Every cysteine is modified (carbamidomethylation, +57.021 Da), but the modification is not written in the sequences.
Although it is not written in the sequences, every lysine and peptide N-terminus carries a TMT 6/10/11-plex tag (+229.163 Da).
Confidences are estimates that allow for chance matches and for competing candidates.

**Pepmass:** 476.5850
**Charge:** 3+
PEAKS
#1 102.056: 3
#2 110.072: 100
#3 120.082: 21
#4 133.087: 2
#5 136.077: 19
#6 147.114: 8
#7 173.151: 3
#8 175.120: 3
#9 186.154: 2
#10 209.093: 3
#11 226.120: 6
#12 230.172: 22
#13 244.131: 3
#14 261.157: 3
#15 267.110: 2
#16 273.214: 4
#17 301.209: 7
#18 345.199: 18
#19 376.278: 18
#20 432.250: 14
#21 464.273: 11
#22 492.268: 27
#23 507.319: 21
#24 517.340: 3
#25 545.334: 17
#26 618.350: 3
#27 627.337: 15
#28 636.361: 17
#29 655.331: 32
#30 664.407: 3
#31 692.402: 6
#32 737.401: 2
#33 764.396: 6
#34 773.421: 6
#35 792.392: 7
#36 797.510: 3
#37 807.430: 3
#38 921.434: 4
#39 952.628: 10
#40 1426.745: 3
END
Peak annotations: 376.278 is y(1) +K; 507.319 is y(2) +M; 636.361 is y(3) +E; 773.421 is y(4) +H; 345.199 is b(1) +D; 492.268 is b(2) +F; 655.331 is b(3) +Y; 792.392 is b(4) +H; 921.434 is b(5) +E; 618.350 is y(3)-H2O; 464.273 is a(2); 627.337 is a(3); 764.396 is a(4); 267.110 is HE internal; 102.056 is imm. E; 110.072 is imm. H; 120.082 is imm. F; 136.077 is imm. Y; 230.172 is intact tag
ID: DFYHEMK
Chance of being right: 99%
Alternative assignments: none in contention
Molecular formula: C60[13C]8H100N12[15N]2O17S
Monoisotopic mass: 1426.7321 Da
Share of listed intensity explained: 77%
Backbone bonds with an ion: 6 of 6
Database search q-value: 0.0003
Organism: Cupriavidus necator
Neutral mass: 1426.733 Da
Specificity: one end was not made by the enzyme
Residues the ladder does not order: none

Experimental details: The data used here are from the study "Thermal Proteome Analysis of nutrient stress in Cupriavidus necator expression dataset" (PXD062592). Origin (species): Cupriavidus necator H16. Proteins were subjected to digestion with trypsin. Data were collected on Q Exactive. Peaks come from MaxQuant's processed lists, in which most multiply charged fragments are given as 1+.